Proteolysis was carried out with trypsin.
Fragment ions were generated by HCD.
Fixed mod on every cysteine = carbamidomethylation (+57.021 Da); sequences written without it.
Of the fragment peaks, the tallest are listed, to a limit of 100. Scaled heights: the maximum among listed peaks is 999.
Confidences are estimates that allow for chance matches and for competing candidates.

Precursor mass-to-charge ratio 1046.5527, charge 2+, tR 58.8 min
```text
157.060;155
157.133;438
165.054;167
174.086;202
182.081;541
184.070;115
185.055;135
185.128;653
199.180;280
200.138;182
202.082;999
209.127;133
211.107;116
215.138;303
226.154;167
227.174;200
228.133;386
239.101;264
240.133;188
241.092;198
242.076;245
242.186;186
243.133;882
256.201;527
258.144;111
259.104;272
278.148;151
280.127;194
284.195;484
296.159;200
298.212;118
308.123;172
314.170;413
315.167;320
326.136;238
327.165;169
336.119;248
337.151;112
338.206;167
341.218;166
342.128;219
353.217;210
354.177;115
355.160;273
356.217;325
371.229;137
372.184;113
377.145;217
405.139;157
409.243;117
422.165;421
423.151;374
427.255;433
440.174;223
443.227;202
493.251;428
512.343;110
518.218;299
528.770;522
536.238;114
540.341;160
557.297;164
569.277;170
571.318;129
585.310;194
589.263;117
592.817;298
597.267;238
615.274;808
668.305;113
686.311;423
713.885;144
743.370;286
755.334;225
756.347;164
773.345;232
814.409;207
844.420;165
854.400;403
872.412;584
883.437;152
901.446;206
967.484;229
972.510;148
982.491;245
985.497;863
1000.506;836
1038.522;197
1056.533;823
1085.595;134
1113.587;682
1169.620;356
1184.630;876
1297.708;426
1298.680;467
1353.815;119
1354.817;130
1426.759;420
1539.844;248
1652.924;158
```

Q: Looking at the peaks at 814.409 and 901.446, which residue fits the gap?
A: The step is 87.037; serine (S) has residue mass 87.032 and matches it.

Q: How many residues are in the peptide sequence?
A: Length: 20 residues.

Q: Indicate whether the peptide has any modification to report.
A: No.

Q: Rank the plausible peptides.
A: KPPTFGDASVIALELLNSGY
Confidence: very strong, 99%

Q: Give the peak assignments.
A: 182.08 y1+, 209.13 b2-NH3+, 226.15 b2+, 239.10 y2+, 240.13 ASV-H2O internal, 241.09 NSG-H2O internal, 258.14 ASV internal, 259.10 NSG internal, 278.15 PPT-H2O internal, 284.20 VIA internal, 296.16 PPT internal, 298.21 IAL internal, 308.12 y3-H2O+, 314.17 ALE internal, 315.17 LNS internal, 326.14 y3+, 338.21 LEL-H2O internal, 341.22 LLN internal, 356.22 LEL internal, 371.23 ASVI internal, 372.18 LNSG internal, 422.17 y4-H2O+, 423.15 y4-NH3+, 427.26 IALE internal, 440.17 y4+, 443.23 PPTF internal, 536.24 y5-NH3+, 557.30 b11++, 571.32 b5+, 589.26 PTFGDA internal, 592.82 b12++, 615.27 PPTFGD internal, 713.89 b14++, 743.37 b7+, 814.41 b8+, 883.44 b9-H2O+, 901.45 b9+, 972.51 a10+, 982.49 b10-H2O+, 1000.51 b10+, 1085.60 a11+, 1113.59 b11+, 1184.63 b12+, 1297.71 b13+, 1426.76 b14+, 1539.84 b15+, 1652.92 b16+

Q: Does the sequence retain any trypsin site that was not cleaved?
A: None.

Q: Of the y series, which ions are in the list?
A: y1, y2, y3 and y4.

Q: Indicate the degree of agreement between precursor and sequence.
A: Expected m/z 1046.5517; deviation +1.0 ppm.